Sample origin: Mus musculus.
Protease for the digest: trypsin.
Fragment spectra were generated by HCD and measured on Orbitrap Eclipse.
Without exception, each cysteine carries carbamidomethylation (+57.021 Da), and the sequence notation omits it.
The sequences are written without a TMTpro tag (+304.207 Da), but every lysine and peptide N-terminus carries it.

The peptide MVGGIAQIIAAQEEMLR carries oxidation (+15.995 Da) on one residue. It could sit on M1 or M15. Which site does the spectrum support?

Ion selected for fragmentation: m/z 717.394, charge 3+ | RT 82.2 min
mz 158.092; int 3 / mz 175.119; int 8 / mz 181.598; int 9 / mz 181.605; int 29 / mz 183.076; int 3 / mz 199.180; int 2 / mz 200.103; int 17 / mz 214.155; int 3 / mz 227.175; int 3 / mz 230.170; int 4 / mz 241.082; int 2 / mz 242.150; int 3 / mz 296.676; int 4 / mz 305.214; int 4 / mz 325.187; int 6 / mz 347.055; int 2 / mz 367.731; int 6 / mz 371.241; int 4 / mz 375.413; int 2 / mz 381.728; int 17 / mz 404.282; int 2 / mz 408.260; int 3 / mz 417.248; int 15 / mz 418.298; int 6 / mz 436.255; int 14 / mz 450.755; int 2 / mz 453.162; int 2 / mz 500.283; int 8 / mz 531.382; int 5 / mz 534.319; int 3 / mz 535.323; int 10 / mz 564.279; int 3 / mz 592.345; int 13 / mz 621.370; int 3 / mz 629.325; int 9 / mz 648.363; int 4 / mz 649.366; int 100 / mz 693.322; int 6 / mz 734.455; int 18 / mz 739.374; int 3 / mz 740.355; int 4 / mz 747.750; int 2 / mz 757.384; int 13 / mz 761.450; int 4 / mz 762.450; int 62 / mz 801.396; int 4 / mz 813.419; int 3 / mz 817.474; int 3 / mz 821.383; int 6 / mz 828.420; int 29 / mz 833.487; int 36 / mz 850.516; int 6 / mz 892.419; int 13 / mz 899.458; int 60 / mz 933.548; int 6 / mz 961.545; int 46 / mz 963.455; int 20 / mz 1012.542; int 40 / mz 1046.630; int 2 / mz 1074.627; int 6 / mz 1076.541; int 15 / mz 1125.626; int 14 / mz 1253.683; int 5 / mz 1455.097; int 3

M15 fits b4+ at 649.366, b5+ at 762.450 and b7+ at 961.545; the alternative, M1, fails to. The modification is placed on M15, which gives MVGGIAQIIAAQEEM[+15.9949]LR.

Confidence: 99%
Assigned peaks:
158.092,y1-NH3+
175.119,y1+
199.180,int(II-CO)
200.103,int(AQ)
214.155,int(QI-CO)
227.175,int(II)
242.150,int(QI)
305.214,cleaved tag
371.241,y3-CH4SO+
408.260,a1+
436.255,b1+
500.283,y4-CH4SO+
535.323,b2+
564.279,y4+
592.345,b3+
621.370,a4+
629.325,y5-CH4SO+
649.366,b4+
693.322,y5+
734.455,a5+
757.384,y6-CH4SO+
762.450,b5+
821.383,y6+
828.420,y7-CH4SO+
833.487,b6+
892.419,y7+
899.458,y8-CH4SO+
933.548,a7+
961.545,b7+
963.455,y8+
1012.542,y9-CH4SO+
1046.630,a8+
1074.627,b8+
1076.541,y9+
1125.626,y10-CH4SO+
1253.683,y11-CH4SO+